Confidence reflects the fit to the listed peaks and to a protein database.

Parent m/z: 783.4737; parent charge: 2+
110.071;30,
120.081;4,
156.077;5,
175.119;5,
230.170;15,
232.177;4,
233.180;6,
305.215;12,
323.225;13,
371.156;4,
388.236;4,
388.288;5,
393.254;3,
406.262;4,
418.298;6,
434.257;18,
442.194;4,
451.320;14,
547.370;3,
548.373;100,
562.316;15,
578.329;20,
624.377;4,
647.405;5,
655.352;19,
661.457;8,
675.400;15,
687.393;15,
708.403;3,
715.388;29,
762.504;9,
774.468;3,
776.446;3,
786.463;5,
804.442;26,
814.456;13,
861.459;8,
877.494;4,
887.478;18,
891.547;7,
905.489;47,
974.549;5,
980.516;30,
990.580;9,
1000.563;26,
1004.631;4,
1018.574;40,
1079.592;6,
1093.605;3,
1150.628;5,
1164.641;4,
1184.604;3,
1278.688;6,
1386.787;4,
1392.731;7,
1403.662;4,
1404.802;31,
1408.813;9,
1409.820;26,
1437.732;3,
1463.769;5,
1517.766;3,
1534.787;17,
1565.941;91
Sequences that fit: {"[TMTpro]-EQLETIPK[TMTpro]": "very strong, 99%"}
Chemical formula: C58[13C]14H122N12[15N]4O21; Theoretical neutral mass: 1564.9322 Da; Precursor error: +0.4 ppm; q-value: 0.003; Source protein: Microtubule-associated protein 2 (Map2, P15146); Taxon: Rattus norvegicus; Termini: one end was not made by the enzyme; Residues the ladder does not order: none
Assignments: {"548.373": "y2", "1565.941": "parent", "905.489": "b5", "1018.574": "b6", "1000.563": "b6-18", "804.442": "b4", "434.257": "b1", "887.478": "b5-18", "562.316": "b2", "675.400": "b3", "451.320": "y1", "305.215": "intact tag", "762.504": "y4", "990.580": "a6", "661.457": "y3", "891.547": "y5", "647.405": "a3", "877.494": "a5", "1004.631": "y6", "406.262": "a1", "774.468": "parent-18(2+)", "776.446": "a4"}

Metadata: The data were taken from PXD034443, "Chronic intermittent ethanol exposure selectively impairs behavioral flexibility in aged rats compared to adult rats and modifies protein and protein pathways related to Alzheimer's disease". Species of origin: Rattus norvegicus. Experimental condition: material: hippocampus; time: young adult (8 weeks old at start); tmt mix: ethanol gavage and water gavage rats; fraction: 21. The peptides come from proteins digested with trypsin. Acquisition was done on Q Exactive HF.